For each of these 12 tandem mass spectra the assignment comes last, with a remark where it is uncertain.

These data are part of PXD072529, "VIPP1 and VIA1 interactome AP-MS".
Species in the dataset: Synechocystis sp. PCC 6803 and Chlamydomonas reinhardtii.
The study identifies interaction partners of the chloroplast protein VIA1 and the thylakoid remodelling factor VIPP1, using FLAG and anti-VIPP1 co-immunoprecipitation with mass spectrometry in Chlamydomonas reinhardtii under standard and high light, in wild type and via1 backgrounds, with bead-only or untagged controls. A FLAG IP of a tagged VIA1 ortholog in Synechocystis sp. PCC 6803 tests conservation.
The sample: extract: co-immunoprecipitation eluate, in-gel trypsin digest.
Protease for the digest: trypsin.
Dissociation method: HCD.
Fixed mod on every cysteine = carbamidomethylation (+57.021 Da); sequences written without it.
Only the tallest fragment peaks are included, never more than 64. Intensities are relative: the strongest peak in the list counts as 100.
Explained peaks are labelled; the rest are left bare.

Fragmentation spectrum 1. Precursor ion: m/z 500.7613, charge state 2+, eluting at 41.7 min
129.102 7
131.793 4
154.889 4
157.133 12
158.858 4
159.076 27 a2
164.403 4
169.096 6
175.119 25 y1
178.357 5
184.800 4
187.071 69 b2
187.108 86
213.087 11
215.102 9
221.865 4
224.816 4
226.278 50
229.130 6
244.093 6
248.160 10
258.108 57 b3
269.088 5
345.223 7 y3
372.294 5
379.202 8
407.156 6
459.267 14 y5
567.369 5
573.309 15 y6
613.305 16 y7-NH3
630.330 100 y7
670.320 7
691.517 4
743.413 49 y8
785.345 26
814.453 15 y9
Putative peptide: DAALGNGGLGR 99%
Modifications: none
Calculated mass: 999.5098 Da
Precursor error: -1.7 ppm
Residues the ladder does not order: D1-A2, L9-G10

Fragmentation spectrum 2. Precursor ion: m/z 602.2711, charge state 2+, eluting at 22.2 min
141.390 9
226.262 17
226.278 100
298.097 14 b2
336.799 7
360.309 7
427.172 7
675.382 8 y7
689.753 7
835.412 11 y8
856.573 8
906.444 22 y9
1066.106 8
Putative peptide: CHACVGGTSVR 90%
Modifications: only the fixed ones
Calculated mass: 1202.5285 Da
Precursor error: -0.7 ppm
Protein: RNA helicase (CHLRE_06g298650v5, A0A2K3DQS2)
Residues the ladder does not order: C1-H2, V5-R11

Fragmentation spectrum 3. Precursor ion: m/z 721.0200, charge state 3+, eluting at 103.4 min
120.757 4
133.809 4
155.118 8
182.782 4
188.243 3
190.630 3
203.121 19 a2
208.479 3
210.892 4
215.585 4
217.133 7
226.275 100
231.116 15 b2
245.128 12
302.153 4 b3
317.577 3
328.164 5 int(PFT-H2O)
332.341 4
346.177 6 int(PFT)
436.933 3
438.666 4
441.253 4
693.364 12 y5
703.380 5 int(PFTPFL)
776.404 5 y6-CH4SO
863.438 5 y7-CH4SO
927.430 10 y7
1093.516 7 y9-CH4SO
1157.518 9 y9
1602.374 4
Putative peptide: VMAPFTPFLTESM(+15.99)YQNLR 90%
Modifications: oxidation on M13
Calculated mass: 2160.0384 Da
Precursor error: -0.1 ppm
Protein: isoleucine--tRNA ligase (CHLRE_16g651750v5, A8J9F3)
Residues the ladder does not order: V1-M2, P4-L9, T10-E11, S12-M13, Y14-R18

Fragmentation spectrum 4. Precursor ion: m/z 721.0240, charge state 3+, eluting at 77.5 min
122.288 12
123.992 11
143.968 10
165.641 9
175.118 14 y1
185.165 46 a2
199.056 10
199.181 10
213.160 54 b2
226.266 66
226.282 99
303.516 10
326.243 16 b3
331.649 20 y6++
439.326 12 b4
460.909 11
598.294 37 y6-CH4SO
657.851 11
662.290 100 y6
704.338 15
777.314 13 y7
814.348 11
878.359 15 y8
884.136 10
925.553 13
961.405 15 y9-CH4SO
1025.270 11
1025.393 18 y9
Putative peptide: VILLNSNPATIM(+15.99)TDPGM(+15.99)ADR 90%
Modifications: oxidation on M12 and oxidation on M17
Calculated mass: 2160.0555 Da
Precursor error: -2.5 ppm
Protein: Carbamoyl phosphate synthase arginine-specific large chain, chloroplastic (CHLRE_08g358580v5, A0A2K3DGA4)
Residues the ladder does not order: V1-I2, N5-I11, P15-D19

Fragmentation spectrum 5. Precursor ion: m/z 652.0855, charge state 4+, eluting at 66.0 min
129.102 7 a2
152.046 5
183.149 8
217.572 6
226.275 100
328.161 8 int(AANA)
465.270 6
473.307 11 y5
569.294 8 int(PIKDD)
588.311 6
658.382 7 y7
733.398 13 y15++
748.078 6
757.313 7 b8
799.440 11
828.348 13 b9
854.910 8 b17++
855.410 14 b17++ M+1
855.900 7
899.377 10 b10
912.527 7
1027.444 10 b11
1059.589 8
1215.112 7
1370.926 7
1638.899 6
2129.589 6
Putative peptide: GVHAM(+15.99)GGMAAQIPIKDDPAANAAALAK 65%; else GVHAMGGM(+15.99)AAQIPIKDDPAANAAALAK 25%
The fragments leave the site open.
Protein: Malate synthase (MS1, Q6X898)

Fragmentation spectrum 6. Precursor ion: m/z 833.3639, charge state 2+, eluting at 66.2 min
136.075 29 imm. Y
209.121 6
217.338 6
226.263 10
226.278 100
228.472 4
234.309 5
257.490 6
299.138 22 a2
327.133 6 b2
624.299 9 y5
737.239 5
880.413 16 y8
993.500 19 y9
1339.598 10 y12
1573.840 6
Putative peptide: YYGCELGAQTNFDK 90%
Modifications: only the fixed ones
Calculated mass: 1664.7141 Da
Precursor error: -0.5 ppm
Protein: eIF5Bbm (EIF5Bbp, D5LAU2)
Residues the ladder does not order: G3-E5, G7-Q9, T10-K14

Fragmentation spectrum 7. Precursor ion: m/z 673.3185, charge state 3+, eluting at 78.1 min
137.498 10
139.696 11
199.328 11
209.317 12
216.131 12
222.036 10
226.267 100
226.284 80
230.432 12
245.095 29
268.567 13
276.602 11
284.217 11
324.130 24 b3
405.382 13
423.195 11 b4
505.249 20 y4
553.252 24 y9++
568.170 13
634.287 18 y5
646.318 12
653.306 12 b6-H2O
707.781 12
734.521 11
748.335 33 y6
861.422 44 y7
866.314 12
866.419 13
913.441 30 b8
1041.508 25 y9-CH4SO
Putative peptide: EGHVFTIEPM(+15.99)INEGSWR 90%
Modifications: oxidation on M10
Calculated mass: 2016.9364 Da
Precursor error: -1.3 ppm
Protein: Methionine aminopeptidase (CHLRE_06g279750v5, A8J1Z0)
Residues the ladder does not order: E1-H3, F5-E8, P9-M10, G14-R17

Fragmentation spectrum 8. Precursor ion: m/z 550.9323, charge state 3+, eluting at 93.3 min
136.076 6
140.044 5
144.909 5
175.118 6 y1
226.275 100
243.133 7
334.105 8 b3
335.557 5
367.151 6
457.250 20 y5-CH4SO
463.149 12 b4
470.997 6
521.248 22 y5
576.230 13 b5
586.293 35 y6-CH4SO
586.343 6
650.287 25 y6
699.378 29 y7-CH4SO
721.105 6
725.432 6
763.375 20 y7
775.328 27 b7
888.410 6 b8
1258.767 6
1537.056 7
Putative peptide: M(+15.99)DAELQALLEGAM(+15.99)AR 99%
Modifications: oxidation on M1 and oxidation on M13
Calculated mass: 1649.7753 Da
Precursor error: -0.1 ppm
Protein: Uncharacterized protein (CHLRE_03g151650v5, A0A2K3DVQ6)
Residues the ladder does not order: M1-A3, Q6-A7, G11-A14

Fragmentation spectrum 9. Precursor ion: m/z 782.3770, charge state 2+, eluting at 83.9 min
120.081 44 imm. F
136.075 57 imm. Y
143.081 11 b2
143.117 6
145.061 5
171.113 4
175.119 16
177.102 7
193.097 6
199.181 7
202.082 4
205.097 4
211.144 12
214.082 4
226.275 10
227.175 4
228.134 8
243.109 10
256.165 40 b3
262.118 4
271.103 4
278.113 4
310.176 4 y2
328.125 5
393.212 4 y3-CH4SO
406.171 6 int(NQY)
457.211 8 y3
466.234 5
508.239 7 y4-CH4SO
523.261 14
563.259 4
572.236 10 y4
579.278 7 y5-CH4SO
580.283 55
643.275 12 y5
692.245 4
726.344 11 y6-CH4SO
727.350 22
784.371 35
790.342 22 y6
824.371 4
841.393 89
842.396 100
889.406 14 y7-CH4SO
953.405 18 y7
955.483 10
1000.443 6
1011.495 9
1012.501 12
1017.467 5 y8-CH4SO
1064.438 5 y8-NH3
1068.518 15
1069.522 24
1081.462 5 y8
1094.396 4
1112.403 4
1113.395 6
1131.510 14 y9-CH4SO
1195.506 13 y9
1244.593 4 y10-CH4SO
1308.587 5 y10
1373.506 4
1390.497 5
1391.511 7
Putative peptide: AALLNQYFADM(+15.99)YK 99%
Modifications: oxidation on M11
Calculated mass: 1562.7439 Da
Precursor error: -2.9 ppm
Protein: glutamate--tRNA ligase (CHLRE_11g467547v5, A8JF35)
Residues the ladder does not order: Y12-K13

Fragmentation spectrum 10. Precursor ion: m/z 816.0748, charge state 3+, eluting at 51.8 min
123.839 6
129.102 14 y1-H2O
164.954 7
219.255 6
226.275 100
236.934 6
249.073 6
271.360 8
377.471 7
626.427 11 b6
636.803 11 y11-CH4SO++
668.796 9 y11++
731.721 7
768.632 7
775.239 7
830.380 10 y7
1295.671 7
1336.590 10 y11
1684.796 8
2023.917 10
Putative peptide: KVIITAPSNDAPM(+15.99)YVM(+15.99)GVNHEK 60%; else something unlisted 40%

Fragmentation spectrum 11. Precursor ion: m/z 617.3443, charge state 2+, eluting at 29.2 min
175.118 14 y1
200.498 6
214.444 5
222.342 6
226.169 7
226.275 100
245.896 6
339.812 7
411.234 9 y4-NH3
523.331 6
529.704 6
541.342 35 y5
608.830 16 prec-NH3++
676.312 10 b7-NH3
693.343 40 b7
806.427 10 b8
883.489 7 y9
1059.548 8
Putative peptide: RGHAVGDIPGVR 90%
Modifications: none
Calculated mass: 1232.6738 Da
Precursor error: +0.2 ppm
Protein: Uncharacterized protein (CHLRE_12g504200v5, A8IJQ4)
Residues the ladder does not order: R1-H3, A4-D7, P9-V11

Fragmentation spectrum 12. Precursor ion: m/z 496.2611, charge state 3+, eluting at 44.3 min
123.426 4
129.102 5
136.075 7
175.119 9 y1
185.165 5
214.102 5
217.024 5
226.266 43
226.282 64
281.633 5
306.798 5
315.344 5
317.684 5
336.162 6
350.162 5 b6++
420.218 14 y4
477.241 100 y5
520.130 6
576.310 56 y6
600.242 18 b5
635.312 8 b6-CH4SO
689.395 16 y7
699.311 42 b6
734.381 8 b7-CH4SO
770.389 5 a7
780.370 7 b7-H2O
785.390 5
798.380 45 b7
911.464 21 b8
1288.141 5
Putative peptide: M(+15.99)TVHDVVLVGGSTR 99%
Modifications: oxidation on M1
Calculated mass: 1485.7610 Da
Precursor error: +0.3 ppm
Residues the ladder does not order: M1-D5, G11-T13